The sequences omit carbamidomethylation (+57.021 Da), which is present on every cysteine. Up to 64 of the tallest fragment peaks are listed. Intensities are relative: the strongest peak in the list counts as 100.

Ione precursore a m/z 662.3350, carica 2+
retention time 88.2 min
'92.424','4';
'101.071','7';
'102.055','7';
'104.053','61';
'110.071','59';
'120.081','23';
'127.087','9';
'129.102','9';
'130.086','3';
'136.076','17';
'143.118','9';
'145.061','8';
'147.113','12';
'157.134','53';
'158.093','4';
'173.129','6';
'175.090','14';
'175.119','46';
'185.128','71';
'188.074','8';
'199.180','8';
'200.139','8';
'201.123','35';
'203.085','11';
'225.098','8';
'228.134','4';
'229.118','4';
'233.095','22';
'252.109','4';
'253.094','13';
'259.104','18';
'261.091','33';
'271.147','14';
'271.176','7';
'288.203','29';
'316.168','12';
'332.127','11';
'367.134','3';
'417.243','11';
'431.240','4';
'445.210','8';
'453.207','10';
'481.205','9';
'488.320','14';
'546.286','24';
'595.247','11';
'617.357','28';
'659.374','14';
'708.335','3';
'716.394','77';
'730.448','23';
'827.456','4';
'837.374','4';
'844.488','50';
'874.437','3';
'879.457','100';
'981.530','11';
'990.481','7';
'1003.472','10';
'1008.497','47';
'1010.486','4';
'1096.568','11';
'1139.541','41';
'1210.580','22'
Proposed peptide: IAMEYGIEELR - 0.50; alternatively LAMEYGIEELR - 0.50
Neutral mass: 1322.655 Da
Peak annotations (best match): y7 = 879.46 | y6 = 716.39 | b2 = 185.13 | M immonium = 104.05 | a2 = 157.13 | y8 = 1008.50 | y1 = 175.12 | y9 = 1139.54 | internal ME = 261.09 | y2 = 288.20 | y4 = 546.29 | y10 = 1210.58 | internal ME-CO = 233.10 | Y immonium = 136.08 | internal AM-CO = 175.09 | y5 = 659.37 | b3 = 316.17 | internal AM = 203.09 | y3 = 417.24 | internal AME = 332.13 | b4 = 445.21 | y8-H2O = 990.48 | E immonium = 102.06 | y2-NH3 = 271.18 | y1-NH3 = 158.09

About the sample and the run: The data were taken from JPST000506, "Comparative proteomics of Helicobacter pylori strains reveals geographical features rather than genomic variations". Digestion of the proteins employed trypsin.